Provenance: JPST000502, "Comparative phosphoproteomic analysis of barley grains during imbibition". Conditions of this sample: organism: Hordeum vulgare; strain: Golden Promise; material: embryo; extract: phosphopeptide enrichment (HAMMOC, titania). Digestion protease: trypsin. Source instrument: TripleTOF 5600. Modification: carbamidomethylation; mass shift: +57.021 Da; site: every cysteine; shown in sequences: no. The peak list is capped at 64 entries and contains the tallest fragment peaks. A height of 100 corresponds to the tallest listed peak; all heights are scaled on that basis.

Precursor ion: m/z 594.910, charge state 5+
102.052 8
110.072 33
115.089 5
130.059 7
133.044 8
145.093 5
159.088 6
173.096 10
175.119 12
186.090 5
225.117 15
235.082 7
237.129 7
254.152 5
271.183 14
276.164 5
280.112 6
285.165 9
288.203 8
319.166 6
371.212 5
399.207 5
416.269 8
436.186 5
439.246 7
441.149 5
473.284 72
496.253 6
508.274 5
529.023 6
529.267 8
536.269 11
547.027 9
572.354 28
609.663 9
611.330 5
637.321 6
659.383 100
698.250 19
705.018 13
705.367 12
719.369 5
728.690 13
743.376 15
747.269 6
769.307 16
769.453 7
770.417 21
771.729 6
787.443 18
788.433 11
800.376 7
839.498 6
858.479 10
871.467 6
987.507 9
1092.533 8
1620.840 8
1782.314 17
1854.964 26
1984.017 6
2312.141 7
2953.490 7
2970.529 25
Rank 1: RQNHTYRPNRPLSPHEEAQSVGQLR, 99%
PTMs: none
Matched intensity: 62%
Order taken from the database: R1-Q2, R7-L12, P14-H15
Assignments: imm(H) 110.072; y1+ 175.119; b2+ 285.165; y2+ 288.203; b5++ 319.166; a3+ 371.212; b3+ 399.207; y3+ 416.269; y4+ 473.284; a4+ 508.274; b4+ 536.269; y5+ 572.354; b5+ 637.321; y6+ 659.383; b17+++ 705.018; y13++ 719.369; b18+++ 728.690; y7-NH3+ 770.417; y7+ 787.443; b6+ 800.376; y8+ 858.479; y9+ 987.507; b18++ 1092.533; b13+ 1620.840; b15+ 1854.964; b16+ 1984.017; b19+ 2312.141; p+ 2970.529